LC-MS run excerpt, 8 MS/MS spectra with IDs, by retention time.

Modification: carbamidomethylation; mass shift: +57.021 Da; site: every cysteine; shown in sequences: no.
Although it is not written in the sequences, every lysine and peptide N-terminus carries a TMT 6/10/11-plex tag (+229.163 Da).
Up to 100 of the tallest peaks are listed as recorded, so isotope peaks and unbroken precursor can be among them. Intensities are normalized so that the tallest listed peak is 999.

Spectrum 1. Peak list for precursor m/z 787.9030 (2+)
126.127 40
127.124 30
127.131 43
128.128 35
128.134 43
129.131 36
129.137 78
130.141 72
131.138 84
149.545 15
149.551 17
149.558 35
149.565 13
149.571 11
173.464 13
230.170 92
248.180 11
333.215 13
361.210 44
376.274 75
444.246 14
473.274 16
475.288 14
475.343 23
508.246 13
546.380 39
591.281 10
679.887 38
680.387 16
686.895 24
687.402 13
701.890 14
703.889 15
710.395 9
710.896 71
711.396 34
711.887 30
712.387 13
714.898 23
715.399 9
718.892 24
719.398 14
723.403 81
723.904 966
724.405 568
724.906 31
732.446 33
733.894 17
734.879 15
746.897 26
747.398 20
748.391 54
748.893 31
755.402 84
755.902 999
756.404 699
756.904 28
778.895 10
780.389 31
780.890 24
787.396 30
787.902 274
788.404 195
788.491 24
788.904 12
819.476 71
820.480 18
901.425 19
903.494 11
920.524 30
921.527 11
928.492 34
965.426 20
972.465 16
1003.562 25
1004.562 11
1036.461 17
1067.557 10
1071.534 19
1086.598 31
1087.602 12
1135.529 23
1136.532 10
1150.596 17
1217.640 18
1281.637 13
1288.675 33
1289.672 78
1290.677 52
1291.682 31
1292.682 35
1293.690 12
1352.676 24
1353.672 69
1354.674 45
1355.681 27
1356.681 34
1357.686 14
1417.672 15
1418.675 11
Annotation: 376.274 y1 | 475.343 y2 | 546.380 y3 | 732.446 y5 | 819.476 y6 | 920.524 y7 | 1067.557 y8 | 361.210 b1 | 508.246 b2 | 903.494 y7-NH3 | 1003.562 y8-CH4SO | 1150.596 y9-CH4SO | 444.246 b2-CH4SO | 591.281 b3-CH4SO | 965.426 b7-CH4SO | 1036.461 b8-CH4SO | 1135.529 b9-CH4SO | 333.215 a1 | 755.902 precursor-CH4SO^2 | 778.895 precursor-H2O^2 | 787.902 precursor^2 | 230.170 intact tag | 126.127 reporter | 127.124 reporter | 127.131 reporter | 128.128 reporter | 128.134 reporter | 129.131 reporter | 129.137 reporter | 130.141 reporter | 131.138 reporter | 756.404 precursor-CH4SO^2 isotope | 756.904 precursor-CH4SO^2 2nd isotope | 788.404 precursor^2 isotope | 788.904 precursor^2 2nd isotope | 820.480 y6 isotope | 921.527 y7 isotope | 1004.562 y8-CH4SO isotope | 1136.532 b9-CH4SO isotope
Leading candidate: MM[+15.9949]M[+15.9949]TSGEAVK
Posterior probability: 85%
Also possible: M[+15.9949]MM[+15.9949]TSGEAVK (5%)
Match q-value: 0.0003
Protein match: ADP/ATP translocase (CTHT_0015330, G0S1Y8)

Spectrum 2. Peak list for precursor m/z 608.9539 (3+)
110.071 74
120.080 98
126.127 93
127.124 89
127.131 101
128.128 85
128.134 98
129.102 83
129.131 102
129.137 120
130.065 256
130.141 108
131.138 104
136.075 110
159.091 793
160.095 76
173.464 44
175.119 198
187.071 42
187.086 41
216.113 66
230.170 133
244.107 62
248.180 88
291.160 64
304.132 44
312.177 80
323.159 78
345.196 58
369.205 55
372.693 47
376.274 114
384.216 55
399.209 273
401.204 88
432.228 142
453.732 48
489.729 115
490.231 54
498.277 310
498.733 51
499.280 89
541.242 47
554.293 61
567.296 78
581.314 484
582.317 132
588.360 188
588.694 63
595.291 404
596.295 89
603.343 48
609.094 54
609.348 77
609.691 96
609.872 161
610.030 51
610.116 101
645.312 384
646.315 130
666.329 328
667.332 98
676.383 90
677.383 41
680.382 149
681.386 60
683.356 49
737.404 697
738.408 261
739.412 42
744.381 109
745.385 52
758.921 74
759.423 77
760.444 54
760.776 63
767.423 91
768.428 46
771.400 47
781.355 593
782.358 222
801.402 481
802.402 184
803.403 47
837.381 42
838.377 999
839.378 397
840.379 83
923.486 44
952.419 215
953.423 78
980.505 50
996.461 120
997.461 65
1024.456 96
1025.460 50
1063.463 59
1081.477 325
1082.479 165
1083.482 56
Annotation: 175.119 y1 | 312.177 y2 | 399.209 y3 | 498.277 y4 | 645.312 y5 | 323.159 y5^2 | 744.381 y6 | 372.693 y6^2 | 801.402 y7 | 401.204 y7^2 | 345.196 b1 | 432.228 b2 | 595.291 b3 | 666.329 b4 | 781.355 b5 | 838.377 b6 | 1024.456 b7 | 1081.477 b8 | 581.314 y5-CH4SO | 291.160 y5-CH4SO^2 | 680.382 y6-CH4SO | 737.404 y7-CH4SO | 369.205 y7-CH4SO^2 | 923.486 y8-CH4SO | 980.505 y9-CH4SO | 1063.463 b8-H2O | 567.296 a3 | 996.461 a7 | 187.071 int(AD) | 216.113 int(GW-CO) | 244.107 int(GW) | 304.132 int(GVM[+15.9949]) | 110.071 imm. H | 136.075 imm. Y | 159.091 imm. W | 230.170 intact tag | 126.127 reporter | 127.124 reporter | 127.131 reporter | 128.128 reporter | 128.134 reporter | 129.131 reporter | 129.137 reporter | 130.141 reporter | 131.138 reporter | 160.095 imm. W isotope | 499.280 y4 isotope | 582.317 y5-CH4SO isotope | 596.295 b3 isotope | 646.315 y5 isotope | 667.332 b4 isotope | 681.386 y6-CH4SO isotope | 738.408 y7-CH4SO isotope | 739.412 y7-CH4SO 2nd isotope | 745.385 y6 isotope | 782.358 b5 isotope | 802.402 y7 isotope | 803.403 y7 2nd isotope | 839.378 b6 isotope | 840.379 b6 2nd isotope | 997.461 a7 isotope | 1025.460 b7 isotope | 1082.479 b8 isotope | 1083.482 b8 2nd isotope
Leading candidate: DSYADGWGVM[+15.9949]VSHR
Posterior probability: 99%
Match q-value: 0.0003
Protein match: Enolase (CTHT_0067300, G0SGR6)

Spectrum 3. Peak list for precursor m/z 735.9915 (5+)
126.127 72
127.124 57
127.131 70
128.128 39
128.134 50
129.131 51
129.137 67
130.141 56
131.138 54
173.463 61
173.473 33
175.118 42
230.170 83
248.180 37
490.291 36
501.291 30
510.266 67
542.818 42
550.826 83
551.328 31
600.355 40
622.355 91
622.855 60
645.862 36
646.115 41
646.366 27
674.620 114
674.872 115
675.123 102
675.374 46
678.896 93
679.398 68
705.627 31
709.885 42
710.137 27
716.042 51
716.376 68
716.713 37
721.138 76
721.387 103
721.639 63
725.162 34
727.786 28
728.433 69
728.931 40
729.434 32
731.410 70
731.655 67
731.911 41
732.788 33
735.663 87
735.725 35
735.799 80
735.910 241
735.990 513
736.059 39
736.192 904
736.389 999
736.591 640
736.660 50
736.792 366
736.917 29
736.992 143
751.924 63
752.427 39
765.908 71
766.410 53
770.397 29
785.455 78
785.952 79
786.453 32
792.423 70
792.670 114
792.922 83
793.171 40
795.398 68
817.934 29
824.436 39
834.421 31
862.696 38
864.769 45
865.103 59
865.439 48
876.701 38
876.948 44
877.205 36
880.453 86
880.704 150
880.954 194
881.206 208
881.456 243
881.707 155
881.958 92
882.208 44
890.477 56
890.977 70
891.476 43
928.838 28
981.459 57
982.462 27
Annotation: 175.118 y1 | 510.266 y4 | 795.398 y7 | 981.459 y9 | 716.042 y15^3 | 864.769 y19^3 | 600.355 b3 | 542.818 b8^2 | 765.908 b12^2 | 735.990 precursor^5 | 230.170 intact tag | 126.127 reporter | 127.124 reporter | 127.131 reporter | 128.128 reporter | 128.134 reporter | 129.131 reporter | 129.137 reporter | 130.141 reporter | 131.138 reporter | 716.376 y15^3 isotope | 716.713 y15^3 2nd isotope | 736.192 precursor^5 isotope | 736.389 precursor^5 2nd isotope | 736.591 precursor^5 3rd isotope | 766.410 b12^2 isotope | 865.103 y19^3 isotope | 865.439 y19^3 2nd isotope | 982.462 y9 isotope
Leading candidate: IQEVTGARPYADKYGKDDADGIDTAYR
Posterior probability: 90%
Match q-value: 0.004
Protein match: Alanine--tRNA ligase (ALA1, G0SF58)

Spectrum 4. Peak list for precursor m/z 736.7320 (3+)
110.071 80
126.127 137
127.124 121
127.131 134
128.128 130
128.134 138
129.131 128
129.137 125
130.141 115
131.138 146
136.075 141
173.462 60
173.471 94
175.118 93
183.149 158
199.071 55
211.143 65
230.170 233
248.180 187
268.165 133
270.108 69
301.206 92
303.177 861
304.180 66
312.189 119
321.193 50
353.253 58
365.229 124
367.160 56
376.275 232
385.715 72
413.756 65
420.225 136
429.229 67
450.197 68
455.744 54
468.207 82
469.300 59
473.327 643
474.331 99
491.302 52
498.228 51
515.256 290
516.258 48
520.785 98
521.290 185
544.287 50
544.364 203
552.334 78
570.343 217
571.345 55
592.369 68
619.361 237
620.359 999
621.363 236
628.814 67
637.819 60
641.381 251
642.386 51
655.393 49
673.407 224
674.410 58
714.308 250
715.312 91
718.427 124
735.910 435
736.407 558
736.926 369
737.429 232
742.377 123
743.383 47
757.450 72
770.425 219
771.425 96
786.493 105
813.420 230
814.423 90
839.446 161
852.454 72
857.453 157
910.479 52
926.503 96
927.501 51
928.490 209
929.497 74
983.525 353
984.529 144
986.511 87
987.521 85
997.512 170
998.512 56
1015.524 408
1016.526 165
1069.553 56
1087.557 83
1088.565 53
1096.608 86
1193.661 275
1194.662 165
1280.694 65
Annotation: 376.275 y1 | 473.327 y2 | 544.364 y3 | 673.407 y4 | 786.493 y5 | 521.290 b3 | 620.359 b4 | 986.511 b8 | 1087.557 b9 | 655.393 y4-H2O | 1069.553 b9-H2O | 268.165 int(AVP) | 270.108 int(PGD) | 367.160 int(PPGD) | 468.207 int(PPGDT) | 136.075 imm. Y | 230.170 intact tag | 126.127 reporter | 127.124 reporter | 127.131 reporter | 128.128 reporter | 128.134 reporter | 129.131 reporter | 129.137 reporter | 130.141 reporter | 131.138 reporter | 474.331 y2 isotope | 621.363 b4 isotope | 674.410 y4 isotope | 987.521 b8 isotope | 1088.565 b9 isotope
Leading candidate: GYAVPPGDTYTAIEAPK
Posterior probability: 99%
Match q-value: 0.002
Protein match: NADH-ubiquinone oxidoreductase 49 kDa subunit-like protein (CTHT_0057080, G0SCG0)

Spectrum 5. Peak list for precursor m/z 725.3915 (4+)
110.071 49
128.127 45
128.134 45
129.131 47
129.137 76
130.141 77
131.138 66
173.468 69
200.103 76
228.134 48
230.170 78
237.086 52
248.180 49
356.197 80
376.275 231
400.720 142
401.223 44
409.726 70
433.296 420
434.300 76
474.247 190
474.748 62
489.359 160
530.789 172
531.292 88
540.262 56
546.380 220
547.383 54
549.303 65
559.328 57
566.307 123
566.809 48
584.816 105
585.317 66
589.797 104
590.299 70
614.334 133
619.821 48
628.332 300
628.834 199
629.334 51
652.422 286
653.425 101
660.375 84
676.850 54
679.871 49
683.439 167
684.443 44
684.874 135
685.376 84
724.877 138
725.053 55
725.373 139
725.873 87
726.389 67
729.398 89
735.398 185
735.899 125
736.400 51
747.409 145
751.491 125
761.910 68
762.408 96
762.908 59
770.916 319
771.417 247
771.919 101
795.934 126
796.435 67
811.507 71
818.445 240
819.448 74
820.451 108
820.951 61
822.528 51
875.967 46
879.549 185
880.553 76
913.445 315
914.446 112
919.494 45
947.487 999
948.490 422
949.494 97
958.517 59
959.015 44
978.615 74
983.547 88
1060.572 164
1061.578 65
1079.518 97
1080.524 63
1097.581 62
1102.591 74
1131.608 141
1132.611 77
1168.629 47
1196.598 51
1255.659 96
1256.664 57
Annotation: 376.275 y1 | 433.296 y2 | 546.380 y3 | 683.439 y4 | 983.547 y7 | 1097.581 y8 | 549.303 y8^2 | 1168.629 y9 | 584.816 y9^2 | 1255.659 y10 | 628.332 y10^2 | 684.874 y11^2 | 735.398 y12^2 | 770.916 y13^2 | 820.451 y14^2 | 559.328 b3 | 660.375 b4 | 747.409 b5 | 818.445 b6 | 947.487 b7 | 1060.572 b8 | 1131.608 b9 | 619.821 y10-NH3^2 | 761.910 y13-H2O^2 | 762.408 y13-NH3^2 | 875.967 y15-NH3^2 | 729.398 b5-H2O | 919.494 a7 | 200.103 int(AQ) | 228.134 int(QV) | 110.071 imm. H | 230.170 intact tag | 128.127 reporter | 128.134 reporter | 129.131 reporter | 129.137 reporter | 130.141 reporter | 131.138 reporter | 434.300 y2 isotope | 547.383 y3 isotope | 585.317 y9^2 isotope | 628.834 y10^2 isotope | 629.334 y10^2 2nd isotope | 684.443 y4 isotope | 685.376 y11^2 isotope | 735.899 y12^2 isotope | 736.400 y12^2 2nd isotope | 762.908 y13-NH3^2 isotope | 771.417 y13^2 isotope | 771.919 y13^2 2nd isotope | 819.448 b6 isotope | 820.951 y14^2 isotope | 948.490 b7 isotope | 949.494 b7 2nd isotope | 1061.578 b8 isotope | 1132.611 b9 isotope | 1256.664 y10 isotope
Leading candidate: DITTSAEIAQVATISANGDQHIGK
Posterior probability: 99%
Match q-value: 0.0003
Protein match: Mitochondrial heat shock protein 60-like protein (CTHT_0006080, G0RYB3)
Probably mixed in: AEPSPSDPSVVGAVYLK [z=3] - 489.359 y2 | 614.334 b4 | 652.422 y3 | 751.491 y4 | 822.528 y5 | 879.549 y6 | 913.445 b7 | 978.615 y7 | 1196.598 b10

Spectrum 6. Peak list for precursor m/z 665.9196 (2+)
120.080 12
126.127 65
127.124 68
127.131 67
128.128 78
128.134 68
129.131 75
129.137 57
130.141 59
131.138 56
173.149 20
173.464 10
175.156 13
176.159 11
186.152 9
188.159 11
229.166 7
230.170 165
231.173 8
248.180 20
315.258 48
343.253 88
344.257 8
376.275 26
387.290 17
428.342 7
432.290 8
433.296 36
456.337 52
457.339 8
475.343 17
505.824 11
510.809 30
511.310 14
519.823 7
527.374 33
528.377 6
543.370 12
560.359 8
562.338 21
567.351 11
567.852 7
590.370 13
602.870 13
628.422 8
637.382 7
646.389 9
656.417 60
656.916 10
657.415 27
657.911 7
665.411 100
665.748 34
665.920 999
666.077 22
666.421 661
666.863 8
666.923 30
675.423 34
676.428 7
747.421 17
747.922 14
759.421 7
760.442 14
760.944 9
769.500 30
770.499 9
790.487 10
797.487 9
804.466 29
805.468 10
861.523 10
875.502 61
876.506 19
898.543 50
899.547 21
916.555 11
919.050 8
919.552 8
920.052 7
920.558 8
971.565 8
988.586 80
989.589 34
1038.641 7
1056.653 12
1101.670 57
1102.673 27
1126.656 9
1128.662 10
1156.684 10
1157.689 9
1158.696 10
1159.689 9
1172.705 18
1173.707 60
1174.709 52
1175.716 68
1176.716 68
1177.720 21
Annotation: 376.275 y1 | 675.423 y4 | 804.466 y5 | 875.502 y6 | 988.586 y7 | 343.253 b1 | 456.337 b2 | 527.374 b3 | 656.417 b4 | 657.415 y4-H2O | 971.565 y7-NH3 | 315.258 a1 | 428.342 a2 | 628.422 a4 | 665.920 precursor^2 | 230.170 intact tag | 126.127 reporter | 127.124 reporter | 127.131 reporter | 128.128 reporter | 128.134 reporter | 129.131 reporter | 129.137 reporter | 130.141 reporter | 131.138 reporter | 231.173 intact tag isotope | 344.257 b1 isotope | 457.339 b2 isotope | 528.377 b3 isotope | 666.421 precursor^2 isotope | 666.923 precursor^2 2nd isotope | 676.428 y4 isotope | 805.468 y5 isotope | 876.506 y6 isotope | 989.589 y7 isotope
Leading candidate: ILAEGLEK
Posterior probability: 98%
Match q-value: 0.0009
Protein match: Nudix hydrolase domain-containing protein (CTHT_0040150, G0S8S3)

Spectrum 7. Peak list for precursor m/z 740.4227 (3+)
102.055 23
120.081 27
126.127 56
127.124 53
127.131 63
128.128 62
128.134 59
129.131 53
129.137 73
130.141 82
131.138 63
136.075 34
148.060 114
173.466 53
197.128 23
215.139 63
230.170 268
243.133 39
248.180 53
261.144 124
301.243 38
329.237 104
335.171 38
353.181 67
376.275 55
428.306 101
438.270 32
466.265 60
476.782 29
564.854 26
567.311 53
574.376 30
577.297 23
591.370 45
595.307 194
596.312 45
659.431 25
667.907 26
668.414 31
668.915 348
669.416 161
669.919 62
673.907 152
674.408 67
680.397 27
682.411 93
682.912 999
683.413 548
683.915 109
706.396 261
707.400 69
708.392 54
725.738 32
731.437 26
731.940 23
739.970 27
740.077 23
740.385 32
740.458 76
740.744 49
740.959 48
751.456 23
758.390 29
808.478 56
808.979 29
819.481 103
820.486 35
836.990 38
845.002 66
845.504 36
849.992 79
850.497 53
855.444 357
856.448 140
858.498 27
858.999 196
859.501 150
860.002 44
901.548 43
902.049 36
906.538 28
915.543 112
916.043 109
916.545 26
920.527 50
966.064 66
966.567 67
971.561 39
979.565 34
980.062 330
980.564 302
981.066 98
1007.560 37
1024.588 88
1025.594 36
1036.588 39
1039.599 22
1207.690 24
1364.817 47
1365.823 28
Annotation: 148.060 y1 | 261.144 y2 | 758.390 y7 | 855.444 y8 | 329.237 b1 | 428.306 b2 | 591.370 b3 | 706.396 b4 | 819.481 b5 | 920.527 b6 | 1007.560 b7 | 1364.817 b8 | 682.912 b8^2 | 731.437 b9^2 | 808.478 b11^2 | 858.999 b12^2 | 915.543 b13^2 | 980.062 b14^2 | 243.133 y2-H2O | 673.907 b8-H2O^2 | 849.992 b12-H2O^2 | 906.538 b13-H2O^2 | 301.243 a1 | 979.565 a7 | 197.128 int(IT-H2O) | 215.139 int(IT) | 353.181 int(PPGT) | 466.265 int(PPGTI) | 595.307 int(PPGTIE) | 659.431 int(ITSK) | 102.055 imm. E | 136.075 imm. Y | 230.170 intact tag | 126.127 reporter | 127.124 reporter | 127.131 reporter | 128.128 reporter | 128.134 reporter | 129.131 reporter | 129.137 reporter | 130.141 reporter | 131.138 reporter | 596.312 int(PPGTIE) isotope | 674.408 b8-H2O^2 isotope | 683.413 b8^2 isotope | 683.915 b8^2 2nd isotope | 707.400 b4 isotope | 731.940 b9^2 isotope | 808.979 b11^2 isotope | 820.486 b5 isotope | 850.497 b12-H2O^2 isotope | 856.448 y8 isotope | 859.501 b12^2 isotope | 860.002 b12^2 2nd isotope | 916.043 b13^2 isotope | 916.545 b13^2 2nd isotope | 980.564 b14^2 isotope | 981.066 b14^2 2nd isotope | 1365.823 b8 isotope
Leading candidate: VVYDITSKPPGTIELE
Posterior probability: 99%
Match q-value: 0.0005
Protein match: GMP synthase [glutamine-hydrolyzing] (CTHT_0036600, G0S7K1)

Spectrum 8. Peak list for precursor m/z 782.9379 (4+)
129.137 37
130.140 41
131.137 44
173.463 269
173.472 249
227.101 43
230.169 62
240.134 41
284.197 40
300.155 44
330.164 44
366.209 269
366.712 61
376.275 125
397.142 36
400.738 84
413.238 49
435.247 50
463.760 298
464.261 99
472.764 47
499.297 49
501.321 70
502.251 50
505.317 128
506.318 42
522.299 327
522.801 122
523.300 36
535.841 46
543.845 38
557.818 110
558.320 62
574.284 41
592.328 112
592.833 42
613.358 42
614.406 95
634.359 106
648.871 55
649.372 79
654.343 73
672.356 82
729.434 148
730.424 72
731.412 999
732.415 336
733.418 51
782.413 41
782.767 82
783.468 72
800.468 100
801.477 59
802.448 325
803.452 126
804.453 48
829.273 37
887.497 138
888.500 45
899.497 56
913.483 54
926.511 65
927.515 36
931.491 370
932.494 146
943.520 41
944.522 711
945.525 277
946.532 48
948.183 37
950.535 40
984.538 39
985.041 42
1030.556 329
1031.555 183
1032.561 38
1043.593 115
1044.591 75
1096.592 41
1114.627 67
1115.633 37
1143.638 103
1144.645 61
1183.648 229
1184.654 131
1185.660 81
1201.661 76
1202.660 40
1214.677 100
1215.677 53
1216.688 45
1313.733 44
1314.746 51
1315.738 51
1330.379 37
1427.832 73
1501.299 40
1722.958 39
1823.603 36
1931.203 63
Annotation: 376.275 y1 | 505.317 y2 | 634.359 y3 | 731.412 y4 | 366.209 y4^2 | 802.448 y5 | 931.491 y6 | 1030.556 y7 | 1143.638 y8 | 1214.677 y9 | 501.321 b3 | 614.406 b4 | 729.434 b5 | 800.468 b6 | 887.497 b7 | 944.522 b8 | 1043.593 b9 | 1114.627 b10 | 1201.661 b11 | 1314.746 b12 | 1427.832 b13 | 913.483 y6-H2O | 648.871 y10-NH3^2 | 926.511 b8-H2O | 1183.648 b11-H2O | 227.101 int(PE) | 284.197 int(GLI) | 300.155 int(IDA) | 330.164 int(TEV) | 413.238 int(LIDA) | 230.169 intact tag | 129.137 reporter | 130.140 reporter | 131.137 reporter | 366.712 y4^2 isotope | 506.318 y2 isotope | 649.372 y10-NH3^2 isotope | 732.415 y4 isotope | 733.418 y4 2nd isotope | 801.477 b6 isotope | 803.452 y5 isotope | 804.453 y5 2nd isotope | 888.500 b7 isotope | 927.515 b8-H2O isotope | 932.494 y6 isotope | 945.525 b8 isotope | 946.532 b8 2nd isotope | 1031.555 y7 isotope | 1032.561 y7 2nd isotope | 1044.591 b9 isotope | 1115.633 b10 isotope | 1144.645 y8 isotope | 1184.654 b11-H2O isotope | 1185.660 b11-H2O 2nd isotope | 1202.660 b11 isotope | 1215.677 y9 isotope | 1216.688 y9 2nd isotope | 1315.738 b12 isotope
Leading candidate: TGLIDASGVASLLGTTEVAIVEAPEEK
Posterior probability: 99%
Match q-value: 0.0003
Protein match: Mitochondrial heat shock protein 60-like protein (CTHT_0006080, G0RYB3)

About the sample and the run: The sample is from Thermochaetoides thermophila. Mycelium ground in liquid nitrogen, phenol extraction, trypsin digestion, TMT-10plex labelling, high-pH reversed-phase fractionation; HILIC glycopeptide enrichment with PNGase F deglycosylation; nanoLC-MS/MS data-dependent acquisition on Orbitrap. Protease used: trypsin. Spectra were acquired by HCD fragmentation; the instrument was Q Exactive Plus.